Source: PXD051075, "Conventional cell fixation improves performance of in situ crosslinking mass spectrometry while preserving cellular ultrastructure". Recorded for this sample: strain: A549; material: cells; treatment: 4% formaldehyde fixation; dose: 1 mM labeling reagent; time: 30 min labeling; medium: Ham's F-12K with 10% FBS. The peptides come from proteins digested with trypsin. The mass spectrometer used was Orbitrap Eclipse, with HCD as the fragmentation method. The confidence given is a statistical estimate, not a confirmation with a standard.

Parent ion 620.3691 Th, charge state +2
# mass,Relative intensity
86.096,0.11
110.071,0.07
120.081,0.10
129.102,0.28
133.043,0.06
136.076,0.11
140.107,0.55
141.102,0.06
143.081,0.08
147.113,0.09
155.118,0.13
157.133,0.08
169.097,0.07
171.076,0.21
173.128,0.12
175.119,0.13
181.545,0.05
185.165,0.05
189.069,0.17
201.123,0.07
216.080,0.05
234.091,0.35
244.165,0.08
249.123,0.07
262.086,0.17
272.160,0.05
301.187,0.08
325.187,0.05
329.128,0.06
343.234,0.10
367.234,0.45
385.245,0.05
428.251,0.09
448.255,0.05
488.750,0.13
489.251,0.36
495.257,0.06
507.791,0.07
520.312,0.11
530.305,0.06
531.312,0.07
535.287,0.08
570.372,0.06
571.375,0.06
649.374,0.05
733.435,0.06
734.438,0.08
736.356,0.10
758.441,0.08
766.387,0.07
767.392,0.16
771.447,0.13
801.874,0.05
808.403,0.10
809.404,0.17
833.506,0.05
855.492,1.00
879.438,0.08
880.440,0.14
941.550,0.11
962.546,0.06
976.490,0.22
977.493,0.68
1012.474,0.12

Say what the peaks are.
imm L/I at 86.096; y_1-H2O at 129.102; y_1 at 147.113; a_2 at 173.128; b_2 at 201.123; internal PGAV at 325.187; y_3 at 343.234; b_3-H2O at 367.234; b_3 at 385.245; y_9++ at 428.251; y_10++ at 520.312; y_5 at 531.312; y_8 at 758.441; y_9 at 855.492

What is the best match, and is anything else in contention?
ISK[+56.0262]PGAVSTPVK
Confidence: 0.90

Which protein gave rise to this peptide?
Tight junction protein 1 (TJP1, Q07157, Homo sapiens), residues 346 to 357.

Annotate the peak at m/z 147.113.
Ion: y_1. m/z: 147.113. Corresponds to the last residue (K), charge 1+.

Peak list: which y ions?
y1, y3, y5, y8, y9 and y10.

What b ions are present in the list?
b2 and b3.